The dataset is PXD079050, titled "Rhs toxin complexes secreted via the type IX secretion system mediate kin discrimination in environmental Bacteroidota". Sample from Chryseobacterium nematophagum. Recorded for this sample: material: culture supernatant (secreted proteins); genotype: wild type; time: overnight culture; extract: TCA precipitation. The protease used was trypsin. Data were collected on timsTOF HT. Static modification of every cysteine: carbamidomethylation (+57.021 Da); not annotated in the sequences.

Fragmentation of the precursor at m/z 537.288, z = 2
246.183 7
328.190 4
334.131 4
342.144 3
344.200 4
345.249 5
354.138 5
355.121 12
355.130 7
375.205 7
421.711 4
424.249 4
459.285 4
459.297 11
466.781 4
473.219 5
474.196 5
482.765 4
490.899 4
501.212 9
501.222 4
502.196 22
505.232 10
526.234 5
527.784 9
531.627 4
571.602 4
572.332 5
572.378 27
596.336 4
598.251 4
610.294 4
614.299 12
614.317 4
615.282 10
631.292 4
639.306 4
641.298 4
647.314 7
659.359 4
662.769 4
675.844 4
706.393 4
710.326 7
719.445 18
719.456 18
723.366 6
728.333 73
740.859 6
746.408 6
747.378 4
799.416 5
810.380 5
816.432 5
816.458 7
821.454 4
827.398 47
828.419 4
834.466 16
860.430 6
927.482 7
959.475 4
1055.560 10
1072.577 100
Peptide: (-17.03)-QGADFLNVVK (firm, 99%)
Mods: cyclisation to pyroglutamate on the N-terminus | Calculated mass: 1072.5553 Da | Bonds covered: 6 of 9 | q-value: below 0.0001 | Taxon: Chryseobacterium nematophagum | Observed mass: 1072.561 Da
Matched peaks:
246.183 7 y2
328.190 4 ?
334.131 4 ?
342.144 3 ?
344.200 4 ?
345.249 5 y3
354.138 5 ?
355.121 12 b4
355.130 7 ?
375.205 7 FLN internal
421.711 4 ?
424.249 4 ?
459.285 4 ?
459.297 11 y4
466.781 4 ?
473.219 5 ?
474.196 5 a5
482.765 4 ?
490.899 4 ?
501.212 9 ?
501.222 4 ?
502.196 22 b5
505.232 10 ?
526.234 5 ?
527.784 9 ?
531.627 4 ?
571.602 4 ?
572.332 5 ?
572.378 27 y5
596.336 4 ?
598.251 4 b6-NH3
610.294 4 ?
614.299 12 ?
614.317 4 ?
615.282 10 b6
631.292 4 ?
639.306 4 ?
641.298 4 ?
647.314 7 ?
659.359 4 ?
662.769 4 ?
675.844 4 ?
706.393 4 ?
710.326 7 ?
719.445 18 y6
719.456 18 ?
723.366 6 ?
728.333 73 ?
740.859 6 ?
746.408 6 ?
747.378 4 ?
799.416 5 ?
810.380 5 b8-H2O
816.432 5 ?
816.458 7 y7-H2O
821.454 4 ?
827.398 47 ?
828.419 4 ?
834.466 16 y7
860.430 6 ?
927.482 7 ?
959.475 4 ?
1055.560 10 ?
1072.577 100 ?